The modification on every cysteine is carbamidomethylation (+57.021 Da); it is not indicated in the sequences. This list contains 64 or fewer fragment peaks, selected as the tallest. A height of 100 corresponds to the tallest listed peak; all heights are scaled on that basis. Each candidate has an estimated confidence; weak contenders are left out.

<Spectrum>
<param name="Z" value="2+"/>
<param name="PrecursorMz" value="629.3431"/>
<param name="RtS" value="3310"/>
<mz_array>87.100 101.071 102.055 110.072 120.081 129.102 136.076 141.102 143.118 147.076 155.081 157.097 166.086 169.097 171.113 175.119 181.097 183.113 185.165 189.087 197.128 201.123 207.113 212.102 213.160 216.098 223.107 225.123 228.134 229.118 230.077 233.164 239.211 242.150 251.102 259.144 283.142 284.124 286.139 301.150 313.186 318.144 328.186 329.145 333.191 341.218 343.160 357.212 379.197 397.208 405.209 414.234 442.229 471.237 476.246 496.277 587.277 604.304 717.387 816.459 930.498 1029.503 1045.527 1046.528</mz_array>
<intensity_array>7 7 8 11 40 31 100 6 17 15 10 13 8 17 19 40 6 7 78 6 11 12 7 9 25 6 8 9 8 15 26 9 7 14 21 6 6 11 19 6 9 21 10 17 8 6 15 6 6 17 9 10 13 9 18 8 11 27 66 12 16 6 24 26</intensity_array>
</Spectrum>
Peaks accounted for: [(185.165, "a2"), (717.387, "y6"), (175.119, "y1"), (604.304, "y5"), (1046.528, "y9 13C"), (213.160, "b2"), (1045.527, "y9"), (476.246, "y4"), (329.145, "int(DNV)"), (930.498, "y8"), (343.160, "int(LDN)"), (442.229, "b4"), (816.459, "y7"), (587.277, "y5-NH3"), (328.186, "b3"), (414.234, "a4"), (405.209, "y3"), (313.186, "int(IQA)"), (102.055, "immonium E"), (101.071, "immonium Q"), (301.150, "int(QAT)"), (341.218, "int(VIQ)"), (283.142, "int(QAT-H2O)")]
Peptide candidates:
  VLDNVIQATER (confidence 99%)
Modifications: none | Calculated mass: 1256.6725 Da | Precursor mass error: -0.6 ppm | Backbone bonds with an ion: 8 of 10 | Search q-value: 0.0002 | Protein: Spermidine synthase SPE3 (SPE3, Q12074) | Protein positions: 59-69 | Observed mass: 1256.672 Da | Termini: one end was not made by the enzyme

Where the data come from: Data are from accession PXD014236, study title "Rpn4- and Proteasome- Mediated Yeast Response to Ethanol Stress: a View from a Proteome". This one is from Saccharomyces cerevisiae. Baker's yeast strains (wild type, RPN4 deletion, and reduced-proteasome PRE1 promoter mutant) were exposed briefly to ethanol. The proteomes were compared to see how the ubiquitin-proteasome system and Rpn4 shape the ethanol stress response. Experimental condition: medium: YPD. Protease used: trypsin. MS instrument: Q Exactive HF.